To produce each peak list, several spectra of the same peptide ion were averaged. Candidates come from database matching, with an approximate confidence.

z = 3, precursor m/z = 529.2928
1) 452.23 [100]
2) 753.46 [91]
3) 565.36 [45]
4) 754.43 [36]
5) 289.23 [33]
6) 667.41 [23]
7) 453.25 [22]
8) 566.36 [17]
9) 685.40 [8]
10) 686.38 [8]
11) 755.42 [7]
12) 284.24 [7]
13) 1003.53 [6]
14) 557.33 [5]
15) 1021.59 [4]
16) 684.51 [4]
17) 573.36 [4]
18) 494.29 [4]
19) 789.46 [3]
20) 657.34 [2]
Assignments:
m/z 289.23: y3 +GGR
m/z 452.23: y4 +Y
m/z 565.36: y5 +L
m/z 753.46: y7 +ST
m/z 1021.59: b9
m/z 1003.53: b9-H2O
m/z 453.25: y4 iso1
m/z 566.36: y5 iso1
m/z 754.43: y7 iso1
Top hit: QKL[Label:13C(6)]ESQISTLYGGR, probability 0.90
Modified residues: a heavy SILAC label on L3 | Calculated monoisotopic mass: 1584.8567 Da | Protein match: ATP-dependent zinc metalloprotease FtsH (ftsH, P0AAI3) | Order not shown by the fragments: Q1-I7, S8-T9, G12-R14

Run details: The sample was obtained from Escherichia coli. Peptides were fragmented with HCD. Fragment masses are of low resolution, good to about 0.5 m/z.